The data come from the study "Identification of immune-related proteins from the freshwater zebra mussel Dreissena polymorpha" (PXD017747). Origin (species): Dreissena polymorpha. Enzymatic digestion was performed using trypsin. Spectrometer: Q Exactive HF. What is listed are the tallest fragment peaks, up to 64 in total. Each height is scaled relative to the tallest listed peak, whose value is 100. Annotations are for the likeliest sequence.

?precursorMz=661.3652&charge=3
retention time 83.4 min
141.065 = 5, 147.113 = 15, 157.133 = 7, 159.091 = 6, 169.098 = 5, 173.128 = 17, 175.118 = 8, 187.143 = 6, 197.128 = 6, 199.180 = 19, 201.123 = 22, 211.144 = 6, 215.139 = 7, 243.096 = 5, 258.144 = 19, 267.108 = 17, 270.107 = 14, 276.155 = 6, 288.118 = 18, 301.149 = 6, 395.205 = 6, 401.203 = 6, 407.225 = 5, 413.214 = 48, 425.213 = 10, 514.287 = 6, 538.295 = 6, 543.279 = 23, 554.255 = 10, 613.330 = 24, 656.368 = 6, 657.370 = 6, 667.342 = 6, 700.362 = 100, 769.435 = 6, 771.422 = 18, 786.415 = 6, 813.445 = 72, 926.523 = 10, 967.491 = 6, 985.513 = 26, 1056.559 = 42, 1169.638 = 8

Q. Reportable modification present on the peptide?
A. None.

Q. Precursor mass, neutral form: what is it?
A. Evaluating 3 × (m/z − 1.00728) gives 1981.074 Da.

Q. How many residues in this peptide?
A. Length: 18 residues.

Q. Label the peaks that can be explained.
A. y1 147.113, y2 276.155, y3 413.214, y5 613.330, y6 700.362, y7 813.445, y7^2+ 407.225, y8 926.523, b3 288.118, b4 401.203, b5 514.287, b7 771.422, b9 985.513, b10 1056.559, b11 1169.638, y2-H2O 258.144, y3-H2O 395.205, b2-H2O 141.065, b3-H2O 270.107, int LS-CO 173.128, int LS 201.123, int HE 267.108, int SSIH 425.213

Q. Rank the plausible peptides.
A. GTELLKEVDAILSSIHEK 0.99

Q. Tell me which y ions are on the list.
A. y1, y2, y3, y5, y6, y7 and y8.

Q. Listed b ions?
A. b3, b4, b5, b7, b9, b10 and b11.